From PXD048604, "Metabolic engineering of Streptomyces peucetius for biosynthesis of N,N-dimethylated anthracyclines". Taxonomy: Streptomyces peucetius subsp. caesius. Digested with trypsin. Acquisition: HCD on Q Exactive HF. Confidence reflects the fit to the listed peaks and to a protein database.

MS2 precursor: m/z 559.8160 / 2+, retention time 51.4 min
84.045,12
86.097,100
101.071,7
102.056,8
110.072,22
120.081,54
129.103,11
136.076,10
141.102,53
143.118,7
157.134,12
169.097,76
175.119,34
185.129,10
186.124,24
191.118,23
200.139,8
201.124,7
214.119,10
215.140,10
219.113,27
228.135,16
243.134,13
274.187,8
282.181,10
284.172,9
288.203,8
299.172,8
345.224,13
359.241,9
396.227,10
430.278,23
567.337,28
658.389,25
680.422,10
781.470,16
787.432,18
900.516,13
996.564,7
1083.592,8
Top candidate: FALEVVDAVR
Chance of being right: 99%
Mods: none
Molecular formula: C51H83N13O15
Precursor mass error: +3.8 ppm
Matched intensity: 49%
Backbone bonds with an ion: 6 of 9
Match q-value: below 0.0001
Organism: Streptomyces peucetius
Measured neutral mass: 1117.617 Da
Identified fragments: 175.119: y1 | 274.187: y2 | 345.224: y3 | 658.389: y6 | 787.432: y7 | 900.516: y8 | 219.113: b2 | 191.118: a2 | 157.134: internal AL-CO | 185.129: internal AL | 215.140: internal LE-CO | 243.134: internal LE | 84.045: imm(E-H2O) | 86.097: imm(L/I) | 102.056: imm(E) | 120.081: imm(F)